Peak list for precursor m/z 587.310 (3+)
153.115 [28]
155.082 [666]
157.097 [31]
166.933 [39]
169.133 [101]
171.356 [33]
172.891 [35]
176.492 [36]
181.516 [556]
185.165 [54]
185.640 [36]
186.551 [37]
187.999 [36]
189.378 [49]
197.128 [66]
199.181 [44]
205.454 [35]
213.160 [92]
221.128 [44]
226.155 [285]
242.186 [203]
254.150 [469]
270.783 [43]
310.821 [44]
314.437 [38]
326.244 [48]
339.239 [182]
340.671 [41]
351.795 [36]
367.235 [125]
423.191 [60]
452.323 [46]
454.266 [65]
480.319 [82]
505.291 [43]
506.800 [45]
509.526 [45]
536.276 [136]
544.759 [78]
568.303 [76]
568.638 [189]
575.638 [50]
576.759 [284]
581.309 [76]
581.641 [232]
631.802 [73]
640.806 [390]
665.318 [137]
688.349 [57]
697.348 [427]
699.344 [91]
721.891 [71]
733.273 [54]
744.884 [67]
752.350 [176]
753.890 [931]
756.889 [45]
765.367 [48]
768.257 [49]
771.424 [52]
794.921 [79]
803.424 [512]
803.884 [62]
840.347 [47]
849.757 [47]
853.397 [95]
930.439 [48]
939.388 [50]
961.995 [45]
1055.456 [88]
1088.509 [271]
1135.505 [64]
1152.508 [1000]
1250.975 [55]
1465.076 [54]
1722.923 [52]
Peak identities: y10 = 1152.508, y13^2 = 753.890, b2 = 155.082, y14^2 = 803.424, b3 = 254.150, y12^2 = 697.348, y11^2 = 640.806, a3 = 226.155, y10^2 = 576.759, y10-64 = 1088.509, LK internal = 242.186, a4 = 339.239, y6 = 752.350, y5 = 665.318, y4 = 536.276, b4 = 367.235, PV-28 internal = 169.133, y7 = 853.397, VI internal = 213.160, y9 = 1055.456, b5 = 480.319, y10-64^2 = 544.759, y15^3 = 568.303, precursor-18^3 = 581.309, y11-18^2 = 631.802, y13-64^2 = 721.891, y13-18^2 = 744.884, PV internal = 197.128, b9^2 = 454.266, y3 = 423.191, y12-18^2 = 688.349, VI-28 internal = 185.165, y14-64^2 = 771.424, VIL internal = 326.244, a5 = 452.323
Putative peptide: GPVILKPSDTSELM[+15.9949]EK
Confidence: 0.99
Mods: oxidation on M14
Formula: C76H130N18O27S
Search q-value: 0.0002
Protein's organism: Chlamydomonas reinhardtii
Precursor neutral mass: 1758.908 Da
Stretches of unproven order: S8-D9, M14-K16

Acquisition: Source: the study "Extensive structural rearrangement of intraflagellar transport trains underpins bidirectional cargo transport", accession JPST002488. Organism(s): Chlamydomonas reinhardtii. Sample details: strain: CC-4422 (dhc1b-3, mt+); genotype: dhc1b-3 temperature-sensitive dynein-2 heavy chain mutant; material: cilia; treatment: 34 °C for 10 hours, in situ DSSO cross-linking; medium: Tris-acetate-phosphate (TAP); extract: DSSO cross-linked peptides, size exclusion chromatography fraction; fraction: SEC C4. Protease for the digest: trypsin. The spectra were recorded on Orbitrap Eclipse.